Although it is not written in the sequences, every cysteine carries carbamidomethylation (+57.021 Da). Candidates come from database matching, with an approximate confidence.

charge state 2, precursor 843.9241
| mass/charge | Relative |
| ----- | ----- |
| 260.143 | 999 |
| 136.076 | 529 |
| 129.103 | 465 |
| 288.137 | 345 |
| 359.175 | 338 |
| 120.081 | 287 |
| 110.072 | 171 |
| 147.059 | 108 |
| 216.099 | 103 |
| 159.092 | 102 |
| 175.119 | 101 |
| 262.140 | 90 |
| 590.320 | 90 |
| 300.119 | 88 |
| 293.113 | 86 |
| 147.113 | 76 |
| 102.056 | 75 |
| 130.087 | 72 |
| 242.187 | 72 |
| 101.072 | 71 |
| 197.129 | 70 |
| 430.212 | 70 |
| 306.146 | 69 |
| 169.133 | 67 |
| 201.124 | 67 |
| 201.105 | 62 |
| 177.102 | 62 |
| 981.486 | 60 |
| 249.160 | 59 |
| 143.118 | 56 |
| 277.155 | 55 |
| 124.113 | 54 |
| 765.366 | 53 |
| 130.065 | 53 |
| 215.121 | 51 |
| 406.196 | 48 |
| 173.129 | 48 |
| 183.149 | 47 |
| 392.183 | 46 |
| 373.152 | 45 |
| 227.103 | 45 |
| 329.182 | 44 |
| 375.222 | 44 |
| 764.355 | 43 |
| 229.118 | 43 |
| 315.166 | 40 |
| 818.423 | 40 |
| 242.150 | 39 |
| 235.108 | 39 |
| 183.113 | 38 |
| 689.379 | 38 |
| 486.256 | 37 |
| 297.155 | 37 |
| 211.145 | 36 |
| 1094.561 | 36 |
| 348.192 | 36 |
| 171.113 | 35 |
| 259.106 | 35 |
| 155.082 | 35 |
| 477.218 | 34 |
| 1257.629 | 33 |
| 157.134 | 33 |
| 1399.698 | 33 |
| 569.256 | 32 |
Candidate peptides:
1) (+43.01)-MLAAYLYEVSQLKD (99%)
Elemental formula: C76H119N17O24S | Error: +0.1 ppm | Bond coverage: 10 of 13 | Source protein: Cytosolic non-specific dipeptidase (CNDP2, Q96KP4) | Location: 462-475 | Precursor neutral mass: 1685.834 Da
Matched peaks: 101.072 immonium Q | 102.056 immonium E | 136.076 immonium Y | 147.059 a1 | 201.124 internal EV-CO | 216.099 internal SQ | 229.118 internal EV | 235.108 internal AY | 242.150 internal QL | 242.187 internal LK | 249.160 internal YL-CO | 260.143 a2 | 262.140 y2 | 277.155 internal YL | 288.137 b2 | 293.113 internal YE | 297.155 internal VSQ-H2O | 306.146 internal AAY | 315.166 internal VSQ | 329.182 internal SQL | 348.192 internal AYL | 359.175 b3 | 375.222 y3 | 392.183 internal YEV | 406.196 internal LYE | 430.212 b4 | 486.256 y4-NH3 | 569.256 internal YLYE | 590.320 y5 | 689.379 y6 | 818.423 y7 | 981.486 y8 | 1094.561 y9 | 1257.629 y10 | 1399.698 y12

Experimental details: Sample source (organism): Homo sapiens. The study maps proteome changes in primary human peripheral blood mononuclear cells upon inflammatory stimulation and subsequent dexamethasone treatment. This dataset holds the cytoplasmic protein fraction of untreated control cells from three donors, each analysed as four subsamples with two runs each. The sample: material: peripheral blood mononuclear cells; treatment: untreated control; extract: cytoplasmic proteins; method: LC-MS/MS, Q Exactive. Fragmentation = HCD.